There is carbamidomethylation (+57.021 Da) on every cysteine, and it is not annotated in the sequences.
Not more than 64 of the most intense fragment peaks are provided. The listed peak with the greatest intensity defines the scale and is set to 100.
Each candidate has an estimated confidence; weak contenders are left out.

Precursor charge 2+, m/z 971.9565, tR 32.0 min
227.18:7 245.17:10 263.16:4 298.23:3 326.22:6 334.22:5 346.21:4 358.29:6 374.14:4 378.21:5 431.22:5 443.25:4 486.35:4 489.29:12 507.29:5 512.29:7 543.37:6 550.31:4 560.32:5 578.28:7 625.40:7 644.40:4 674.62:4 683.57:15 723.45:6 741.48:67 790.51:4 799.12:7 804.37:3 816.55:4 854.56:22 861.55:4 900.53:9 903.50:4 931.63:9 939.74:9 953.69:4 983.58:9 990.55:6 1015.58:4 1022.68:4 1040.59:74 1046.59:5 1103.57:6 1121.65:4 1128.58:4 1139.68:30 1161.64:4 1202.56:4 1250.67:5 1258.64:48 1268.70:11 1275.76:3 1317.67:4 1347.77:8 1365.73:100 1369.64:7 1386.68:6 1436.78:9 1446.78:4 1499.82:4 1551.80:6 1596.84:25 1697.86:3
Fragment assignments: 358.29 [y4] | 486.35 [y5 +Q] | 543.37 [y6 +G] | 644.40 [y7 +T] | 741.48 [y8 +P] | 854.56 [y9 +L] | 983.58 [y10 +E] | 1040.59 [y11 +G] | 1139.68 [y12 +V] | 1268.70 [y13 +E] | 1365.73 [y14 +P] | 683.57 [y14 2+] | 1436.78 [y15 +A] | 1551.80 [y16 +D] | 245.17 [b2 +ED] | 507.29 [b4 +FD] | 578.28 [b5 +A] | 804.37 [b7 +PE] | 903.50 [b8 +V] | 1202.56 [b11 +GEL] | 723.45 [y8-H2O] | 1022.68 [y11-H2O] | 1121.65 [y12-H2O] | 1250.67 [y13-H2O] | 1347.77 [y14-H2O] | 374.14 [b3-H2O] | 489.29 [b4-H2O] | 560.32 [b5-H2O] | 550.31 [a5]
Candidate sequences:
- EDFDAPEVGELPTGQGGPK - almost certain
PTMs: none
Formula: C84H127N21O32
Precursor mass error: +1.5 ppm
Order taken from the database: E1-D2, G16-K19

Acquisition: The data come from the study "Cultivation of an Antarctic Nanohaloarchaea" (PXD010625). Recorded for this sample: run type: fraction series; organism: Candidatus Nanohaloarchaeum antarcticus with Halorubrum lacusprofundi (enrichment co-culture); material: cells (whole cell protein extract); extract: SDS-PAGE gel slice, in-gel trypsin digest; fraction: gel slice below 52 kDa. Proteins were digested with trypsin. Instrument of acquisition: Orbitrap Fusion Lumos. Fragments were measured at unit resolution, so match them within 0.5 m/z.